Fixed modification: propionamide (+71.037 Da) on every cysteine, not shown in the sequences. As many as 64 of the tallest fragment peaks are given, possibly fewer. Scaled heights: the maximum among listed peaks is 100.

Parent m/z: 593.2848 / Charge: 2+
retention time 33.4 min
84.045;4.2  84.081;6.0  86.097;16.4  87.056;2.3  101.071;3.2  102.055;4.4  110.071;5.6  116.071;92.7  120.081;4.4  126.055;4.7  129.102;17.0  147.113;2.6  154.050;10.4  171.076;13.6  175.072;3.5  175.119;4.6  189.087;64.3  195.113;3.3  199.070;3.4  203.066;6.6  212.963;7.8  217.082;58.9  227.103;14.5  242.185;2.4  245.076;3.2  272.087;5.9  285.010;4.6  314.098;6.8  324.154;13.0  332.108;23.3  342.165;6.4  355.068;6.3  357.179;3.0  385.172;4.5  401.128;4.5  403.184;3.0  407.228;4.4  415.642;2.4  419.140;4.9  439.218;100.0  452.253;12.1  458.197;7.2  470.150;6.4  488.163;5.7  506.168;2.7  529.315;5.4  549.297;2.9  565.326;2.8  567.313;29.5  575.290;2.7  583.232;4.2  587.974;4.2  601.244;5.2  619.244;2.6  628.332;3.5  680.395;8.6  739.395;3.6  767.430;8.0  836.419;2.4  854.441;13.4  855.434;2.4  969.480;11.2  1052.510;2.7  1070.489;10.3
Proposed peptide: SEDSSIKPPEP, 0.99
Modifications: none | Elemental formula: C50H80N12O21 | Monoisotopic mass: 1184.5561 Da | Mass error: -0.9 ppm | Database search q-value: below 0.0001 | From protein: Ammonium transporter Rh type C (RHCG, Q2T9S6) | Protein positions: 450-460 | Observed mass: 1184.555 Da | Residues the ladder does not order: S1-E2, P9-E10
Peak annotations: 116.071 -> y1; 342.165 -> y3; 439.218 -> y4; 567.313 -> y5; 680.395 -> y6; 767.430 -> y7; 969.480 -> y9; 217.082 -> b2; 332.108 -> b3; 419.140 -> b4; 506.168 -> b5; 1070.489 -> b10; 227.103 -> y2-18; 324.154 -> y3-18; 549.297 -> y5-18; 199.070 -> b2-18; 314.098 -> b3-18; 401.128 -> b4-18; 488.163 -> b5-18; 601.244 -> b6-18; 189.087 -> a2; 175.072 -> internal SS; 195.113 -> internal PP; 203.066 -> internal DS; 242.185 -> internal IK; 245.076 -> internal ED; 403.184 -> internal DSSI; 452.253 -> internal KPPE; 84.045 -> immonium E-18; 84.081 -> immonium K-17; 86.097 -> immonium L/I; 102.055 -> immonium E

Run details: The sample was sourced from Bos taurus. The sample was digested using trypsin. Tandem mass spectra were obtained on Q Exactive HF.